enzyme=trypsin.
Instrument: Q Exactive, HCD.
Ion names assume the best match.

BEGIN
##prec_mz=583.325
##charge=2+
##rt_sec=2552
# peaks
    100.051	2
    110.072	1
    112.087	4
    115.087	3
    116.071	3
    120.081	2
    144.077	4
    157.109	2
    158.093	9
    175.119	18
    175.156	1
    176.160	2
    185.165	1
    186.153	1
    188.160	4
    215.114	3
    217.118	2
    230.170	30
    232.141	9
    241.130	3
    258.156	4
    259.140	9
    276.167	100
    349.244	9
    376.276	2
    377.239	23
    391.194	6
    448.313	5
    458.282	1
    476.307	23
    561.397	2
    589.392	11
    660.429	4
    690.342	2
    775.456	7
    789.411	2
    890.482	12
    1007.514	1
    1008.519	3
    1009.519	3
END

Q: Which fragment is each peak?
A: 175.119 [y(1) +R]; 276.167 [y(2) +T]; 391.194 [y(3) +D]; 690.342 [y(6) +IAD]; 789.411 [y(7) +V]; 377.239 [b(1) +[TMT6plex]-F]; 476.307 [b(2) +V]; 589.392 [b(3) +I]; 660.429 [b(4) +A]; 775.456 [b(5) +D]; 890.482 [b(6) +D]; 157.109 [y(1)-H2O]; 158.093 [y(1)-NH3]; 258.156 [y(2)-H2O]; 259.140 [y(2)-NH3]; 349.244 [a(1)]; 448.313 [a(2)]; 561.397 [a(3)]; 112.087 [immonium R-NH3]; 120.081 [immonium F]; 230.170 [tag ion]

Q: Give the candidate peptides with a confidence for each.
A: [TMT6plex]-FVIADDTR, 0.99